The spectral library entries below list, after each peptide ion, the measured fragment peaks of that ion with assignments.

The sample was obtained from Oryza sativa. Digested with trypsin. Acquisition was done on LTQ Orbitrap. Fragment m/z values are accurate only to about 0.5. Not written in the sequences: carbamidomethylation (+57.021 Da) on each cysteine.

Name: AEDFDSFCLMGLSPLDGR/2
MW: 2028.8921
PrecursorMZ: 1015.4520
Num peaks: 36
557.35 35 y(5)
558.45 16 y(5) isotope
644.38 100 y(6)
645.42 15 y(6) isotope
657.35 10
673.55 11
738.75 13
757.25 17 y(7)
812.66 32 b(7)
814.66 57 y(8)
840.38 18
850.58 12
857.93 10 y(15)^2+
875.78 18
885.09 19
923.95 14
945.49 35 y(9)
997.96 21
1085.88 14
1186.25 11
1198.58 10 b(10)-H2O
1216.32 57 b(10)
1217.42 23 b(10) isotope
1218.61 13
1219.65 17
1365.47 17 y(12)
1385.97 24
1387.42 27
1416.89 9
1452.47 13 y(13)
1453.32 14 y(13) isotope
1455.39 24
1473.33 51 b(13)
1474.35 21 b(13) isotope
1798.56 14 b(16)
1799.34 10
Est. probability: 99%

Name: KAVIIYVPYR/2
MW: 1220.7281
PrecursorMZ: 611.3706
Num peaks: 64
200.15 4 b(2)
229.26 5
276.22 9
281.31 12 b(3)-H2O
282.27 4
299.26 9 b(3)
313.33 5
367.26 4
384.35 4 a(4)
394.26 8 b(4)-H2O or b(7)^2+
395.20 6
412.35 28 b(4)
413.40 5 b(4) isotope
435.30 29 y(3)
436.33 5 y(3) isotope
488.05 7
489.21 4
497.29 6
508.31 4 b(5)-NH3
525.33 31 b(5)
526.41 11 b(5) isotope
533.48 19
534.37 35 y(4)
535.50 7 y(4) isotope
550.52 9
567.32 4
568.44 29
581.54 3
583.50 4
585.32 19
586.33 12
593.52 5
594.36 7
602.27 6
602.98 4
635.22 6
636.23 5
671.63 22
672.55 5
688.50 16 b(6)
689.58 4 b(6) isotope
697.42 100 y(5)
698.43 21 y(5) isotope
713.38 9
714.47 8
787.46 18 b(7)
788.54 6 b(7) isotope
792.60 6
810.49 83 y(6)
811.48 25 y(6) isotope
860.38 8
861.31 11
923.53 49 y(7)
924.47 14 y(7) isotope
944.33 4
945.34 11
946.43 6
991.30 8
992.41 8
1022.51 24 y(8)
1023.71 11 y(8) isotope
1047.58 4 b(9)
1093.64 38 y(9)
1094.68 12 y(9) isotope
Est. probability: 99%

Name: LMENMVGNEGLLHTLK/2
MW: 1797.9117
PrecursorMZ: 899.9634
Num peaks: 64
375.33 4
456.98 5
480.42 7
498.47 17 y(4)
543.06 8
572.25 5
587.75 5
593.49 5 y(5)-H2O
602.20 5 b(5)-NH3
605.22 5
611.47 17 y(5)
619.26 8 b(5)
652.55 4
673.32 8
701.39 7 b(6)-NH3
704.63 4
713.34 9 y(13)^2+
718.39 16 b(6)
724.27 4 y(6)
769.19 15
770.22 9
774.84 8
775.88 5
778.04 29 y(14)^2+
781.51 25 y(7)
782.55 6 y(7) isotope
804.19 5
818.02 10
826.74 8
827.45 5
835.11 5
843.51 4 y(15)^2+
848.46 4
865.58 4
873.84 6
882.35 40
883.15 15
883.83 7
1001.40 5 b(9)-NH3
1006.75 4
1007.73 5
1015.18 4
1018.22 13 b(9)
1024.54 20 y(9)
1063.60 19 y(10)-H2O
1064.65 10 y(10)-H2O isotope
1081.63 100 y(10)
1082.62 22 y(10) isotope
1162.66 5 y(11)-H2O
1163.74 10 y(11)-NH3
1170.28 4
1171.27 5
1180.52 51 y(11)
1181.62 15 y(11) isotope
1266.07 4
1284.51 7 b(12)-NH3
1301.41 10 b(12)
1311.68 8 y(12)
1421.55 5 b(13)-NH3
1425.76 7 y(13)
1438.58 14 b(13)
1539.42 6
1635.05 11
1652.59 7 b(15)
Est. probability: 99%

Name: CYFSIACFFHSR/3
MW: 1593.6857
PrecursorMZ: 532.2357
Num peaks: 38
262.13 2 y(2)
279.11 3
296.06 18 a(2)
297.18 3
324.01 6 b(2)
347.27 2
385.19 5
399.06 7 y(3)
418.62 2
427.23 5 y(6)^2+
442.82 3
453.77 4
460.06 3
462.73 15 y(7)^2+
471.13 6 b(3)
487.30 3
496.32 2
504.18 9
513.60 3
514.26 7
515.35 3
519.39 10 y(8)^2+
520.37 5
522.68 4
546.27 5 y(4)
553.67 3
557.80 4
562.92 28 y(9)^2+
627.40 4
636.41 100 y(10)^2+
637.58 2
653.17 3 b(5)-H2O
693.34 7 y(5)
723.90 3
725.11 3
789.24 6
853.11 6
924.30 2 y(7)
Est. probability: 99%